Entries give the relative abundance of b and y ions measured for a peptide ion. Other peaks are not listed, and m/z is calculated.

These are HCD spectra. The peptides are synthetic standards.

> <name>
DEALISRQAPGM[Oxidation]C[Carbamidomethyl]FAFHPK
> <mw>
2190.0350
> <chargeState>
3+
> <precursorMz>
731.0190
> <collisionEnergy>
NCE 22
#|m/z|intensité [%]|attribution
1|147.113|2|y1
2|191.116|1|y3++
3|244.166|16|y2
4|245.077|39|b2
5|316.114|75|b3
6|381.224|5|y3
7|393.211|2|b7++
8|429.198|43|b4
9|453.718|3|y7++
10|457.241|9|b8++
11|492.759|13|b9++
12|527.236|3|y8++
13|528.293|6|y4
14|541.285|3|b10++
15|542.282|15|b5
16|569.796|1|b11++
17|599.330|8|y5
18|604.273|100|y10++
19|629.314|4|b6
20|639.792|10|y11++
21|643.314|5|b12++
22|703.821|4|y12++
23|723.329|4|b13++
24|746.398|7|y6
25|781.871|11|y13++
26|785.415|5|b7
27|825.387|92|y14++
28|832.382|3|b15++
29|881.929|96|y15++
30|906.429|15|y7
31|913.474|10|b8
32|938.471|39|y16++
33|973.990|33|y17++
34|984.511|55|b9
35|1053.464|1|y8
36|1110.486|5|y9
37|1138.585|2|b11
38|1207.539|22|y10
39|1285.620|2|b12

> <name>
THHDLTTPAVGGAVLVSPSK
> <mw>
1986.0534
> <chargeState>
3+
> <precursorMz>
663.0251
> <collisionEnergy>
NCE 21
#|m/z|intensité [%]|attribution
1|147.113|4|y1
2|234.145|2|y2
3|239.114|2|b2
4|331.198|23|y3
5|365.229|4|y7++
6|403.693|12|b7++
7|418.230|45|y4
8|452.220|9|b8++
9|457.769|3|y10++
10|487.738|85|b9++
11|507.303|10|y11++
12|517.298|34|y5
13|537.272|78|b10++
14|565.783|50|b11++
15|591.348|88|y13++
16|594.294|36|b12++
17|604.284|5|b5
18|629.812|66|b13++
19|630.382|34|y6
20|641.872|8|y14++
21|679.347|54|b14++
22|705.331|7|b6
23|729.451|34|y7
24|735.889|46|b15++
25|785.423|39|b16++
26|806.379|33|b7
27|828.939|15|b17++
28|857.509|39|y9
29|874.981|2|y18++
30|914.531|100|y10
31|974.469|23|b9
32|1013.599|17|y11
33|1073.537|7|b10
34|1084.636|5|y12
35|1130.559|2|b11
36|1181.689|10|y13
37|1258.617|4|b13

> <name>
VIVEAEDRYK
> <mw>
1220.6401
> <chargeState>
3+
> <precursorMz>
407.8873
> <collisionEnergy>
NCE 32
#|m/z|intensité [%]|attribution
1|147.113|5|y1
2|213.160|26|b2
3|233.642|2|y3++
4|291.156|2|y4++
5|310.176|3|y2
6|355.677|2|y5++
7|391.196|13|y6++
8|455.717|16|y7++
9|466.277|20|y3
10|505.251|17|y8++
11|561.793|3|y9++
12|581.304|25|y4
13|710.347|25|y5
14|781.384|100|y6
15|910.427|63|y7
16|1009.495|10|y8

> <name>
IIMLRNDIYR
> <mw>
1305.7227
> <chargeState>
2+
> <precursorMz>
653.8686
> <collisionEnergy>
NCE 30
#|m/z|intensité [%]|attribution
1|175.119|73|y1
2|227.175|32|b2
3|338.182|9|y2
4|358.216|9|b3
5|451.266|74|y3
6|475.264|3|y7++
7|540.785|10|y8++
8|566.293|3|y4
9|627.401|4|b5
10|680.336|14|y5
11|856.471|100|b7
12|969.555|23|b8
13|1132.618|22|b9

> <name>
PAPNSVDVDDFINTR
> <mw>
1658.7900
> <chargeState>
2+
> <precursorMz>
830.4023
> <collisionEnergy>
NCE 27
#|m/z|intensité [%]|attribution
1|169.097|4|b2
2|175.119|1|y1
3|266.150|1|b3
4|276.167|1|y2
5|380.193|5|b4
6|390.210|3|y3
7|467.225|2|b5
8|503.294|2|y4
9|566.293|2|b6
10|650.362|5|y5
11|681.320|2|b7
12|697.831|1|y12++
13|746.357|100|y13++
14|765.389|5|y6
15|780.389|1|b8
16|781.876|9|y14++
17|880.416|10|y7
18|895.416|1|b9
19|979.484|8|y8
20|1010.443|1|b10
21|1094.511|17|y9
22|1157.511|1|b11
23|1193.580|5|y10
24|1270.595|1|b12
25|1280.612|6|y11
26|1394.655|3|y12
27|1491.707|3|y13
28|1562.745|1|y14

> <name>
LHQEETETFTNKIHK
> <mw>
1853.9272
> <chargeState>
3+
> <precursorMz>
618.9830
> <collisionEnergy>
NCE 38
#|m/z|intensité [%]|attribution
1|147.113|20|y1
2|251.150|100|b2
3|284.172|47|y2
4|320.200|1|y5++
5|369.674|3|b6++
6|370.724|2|y6++
7|379.209|22|b3
8|397.256|13|y3
9|434.196|1|b7++
10|444.259|3|y7++
11|494.782|3|y8++
12|508.251|11|b4
13|525.351|8|y4
14|637.294|14|b5
15|639.394|14|y5
16|729.847|3|b12++
17|738.342|10|b6
18|740.441|26|y6
19|867.384|9|b7
20|887.510|13|y7
21|968.432|5|b8
22|988.557|9|y8
23|1117.600|3|y9
24|1218.648|3|y10
25|1347.690|1|y11

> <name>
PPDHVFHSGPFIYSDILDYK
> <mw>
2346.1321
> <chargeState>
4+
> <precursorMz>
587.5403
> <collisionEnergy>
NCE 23
#|m/z|intensité [%]|attribution
1|147.113|2|y1
2|310.140|1|b3
3|310.176|12|y2
4|326.189|2|y5++
5|383.703|1|y6++
6|406.861|3|b11+++
7|415.701|1|b7++
8|425.203|7|y3
9|427.219|4|y7++
10|444.556|2|b12+++
11|487.728|2|b9++
12|498.910|2|b13+++
13|508.750|14|y8++
14|527.921|4|b14+++
15|536.254|3|b10++
16|538.287|21|y4
17|546.267|1|b5
18|552.275|1|y14+++
19|565.292|1|y9++
20|566.263|4|b15+++
21|601.298|1|y15+++
22|609.788|76|b11++
23|651.371|14|y5
24|666.330|100|b12++
25|687.353|3|y11++
26|693.336|2|b6
27|747.862|17|b13++
28|759.380|3|y13++
29|766.398|21|y6
30|791.378|2|b14++
31|830.394|2|b7
32|848.891|22|b15++
33|853.430|42|y7
34|905.433|3|b16++
35|917.426|1|b8
36|1016.494|17|y8

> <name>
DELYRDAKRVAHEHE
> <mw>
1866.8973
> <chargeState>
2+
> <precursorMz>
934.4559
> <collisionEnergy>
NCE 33
#|m/z|intensité [%]|attribution
1|245.077|20|b2
2|285.119|40|y2
3|358.161|12|b3
4|414.162|8|y3
5|551.221|15|y4
6|677.325|17|b5
7|727.879|19|b12++
8|792.400|53|b13++
9|812.421|26|y13++
10|860.929|52|b14++
11|876.942|79|y14++
12|877.427|100|y7
13|1076.560|32|y9
14|1191.587|12|y10

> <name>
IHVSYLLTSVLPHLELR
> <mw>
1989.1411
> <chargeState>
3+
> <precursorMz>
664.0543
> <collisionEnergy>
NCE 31
#|m/z|intensité [%]|attribution
1|175.119|11|y1
2|251.150|44|b2
3|288.203|8|y2
4|334.198|8|y5++
5|350.219|16|b3
6|382.724|24|y6++
7|413.745|2|b7++
8|417.246|2|y3
9|439.266|3|y7++
10|464.269|2|b8++
11|530.330|8|y4
12|532.317|2|y9++
13|582.840|2|y10++
14|600.314|8|b5
15|667.389|8|y5
16|713.398|17|b6
17|764.441|100|y6
18|820.972|6|y14++
19|826.482|10|b7
20|870.506|8|y15++
21|877.525|26|y7
22|927.530|5|b8
23|976.594|9|y8
24|1063.626|14|y9
25|1164.674|18|y10
26|1277.758|3|y11

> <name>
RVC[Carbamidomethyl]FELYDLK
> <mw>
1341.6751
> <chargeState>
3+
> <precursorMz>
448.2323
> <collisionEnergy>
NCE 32
#|m/z|intensité [%]|attribution
1|147.113|100|y1
2|208.607|13|b3++
3|256.177|11|b2
4|260.197|69|y2
5|375.224|27|y3
6|416.207|56|b3
7|538.287|36|y4
8|563.276|46|b4
9|651.371|28|y5
10|692.318|27|b5
11|780.414|13|y6

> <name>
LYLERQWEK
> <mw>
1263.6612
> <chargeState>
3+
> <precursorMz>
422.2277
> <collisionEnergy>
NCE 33
#|m/z|intensité [%]|attribution
1|147.113|60|y1
2|276.155|12|y2
3|277.155|16|b2
4|373.701|5|y5++
5|438.222|13|y6++
6|462.235|4|y3
7|494.764|100|y7++
8|495.264|62|b7++
9|576.296|84|y8++
10|590.293|2|y4
11|746.394|9|y5
12|875.437|13|y6
13|988.521|5|y7
14|989.520|3|b7

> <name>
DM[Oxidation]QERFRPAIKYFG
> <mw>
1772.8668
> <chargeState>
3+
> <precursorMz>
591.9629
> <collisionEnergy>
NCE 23
#|m/z|intensité [%]|attribution
1|223.108|93|y2
2|314.179|4|y5++
3|386.171|21|y3
4|490.224|34|b7++
5|520.171|4|b4
6|627.859|18|y10++
7|630.811|22|b10++
8|694.859|100|b11++
9|776.390|96|b12++
10|795.440|12|y7